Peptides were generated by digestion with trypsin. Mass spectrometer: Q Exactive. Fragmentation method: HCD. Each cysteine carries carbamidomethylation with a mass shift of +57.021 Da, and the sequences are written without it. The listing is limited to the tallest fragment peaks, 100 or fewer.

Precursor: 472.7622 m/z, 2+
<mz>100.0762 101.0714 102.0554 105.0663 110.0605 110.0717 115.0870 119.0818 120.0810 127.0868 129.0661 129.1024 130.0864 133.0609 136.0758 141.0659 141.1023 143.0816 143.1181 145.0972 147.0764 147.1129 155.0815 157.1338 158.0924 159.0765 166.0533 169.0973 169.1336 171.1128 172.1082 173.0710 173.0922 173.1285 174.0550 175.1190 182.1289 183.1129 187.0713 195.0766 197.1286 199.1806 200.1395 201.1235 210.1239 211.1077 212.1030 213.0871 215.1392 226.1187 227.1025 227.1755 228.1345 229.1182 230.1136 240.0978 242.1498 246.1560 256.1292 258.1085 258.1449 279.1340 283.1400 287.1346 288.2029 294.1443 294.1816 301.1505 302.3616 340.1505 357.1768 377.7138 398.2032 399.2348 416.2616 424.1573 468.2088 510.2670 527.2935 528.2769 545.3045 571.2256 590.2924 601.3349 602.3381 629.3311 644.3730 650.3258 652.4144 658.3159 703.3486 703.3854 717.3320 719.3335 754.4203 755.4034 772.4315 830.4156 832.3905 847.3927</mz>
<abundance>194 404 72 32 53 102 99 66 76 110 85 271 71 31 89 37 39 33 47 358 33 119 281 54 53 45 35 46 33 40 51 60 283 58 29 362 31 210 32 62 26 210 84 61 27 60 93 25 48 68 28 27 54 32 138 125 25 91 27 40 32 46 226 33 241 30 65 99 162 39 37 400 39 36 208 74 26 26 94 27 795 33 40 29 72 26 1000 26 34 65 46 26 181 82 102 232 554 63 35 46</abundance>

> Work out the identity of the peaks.
175.1190 [y(1)] | 288.2029 [y(2)] | 416.2616 [y(3)] | 545.3045 [y(4)] | 644.3730 [y(5)] | 772.4315 [y(6)] | 173.0922 [b(2)] | 301.1505 [b(3)] | 158.0924 [y(1)-17] | 399.2348 [y(3)-17] | 527.2935 [y(4)-18] | 528.2769 [y(4)-17] | 754.4203 [y(6)-18] | 755.4034 [y(6)-17] | 377.7138 [y(6)-18^2] | 155.0815 [b(2)-18] | 283.1400 [b(3)-18] | 145.0972 [a(2)] | 200.1395 [QV-28 internal] | 201.1235 [VE-28 internal] | 211.1077 [VE-18 internal] | 212.1030 [TQ-18 internal] | 228.1345 [QV internal] | 229.1182 [VE internal] | 230.1136 [TQ internal] | 240.0978 [EQ-18 internal] | 242.1498 [QL internal] | 258.1085 [EQ internal] | 357.1768 [QVE internal] | 101.0714 [Q immonium] | 102.0554 [E immonium]

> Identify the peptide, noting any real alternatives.
ATQVEQLR
Match confidence: 0.99

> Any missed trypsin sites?
No missed cleavages.

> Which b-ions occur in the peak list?
b2 and b3.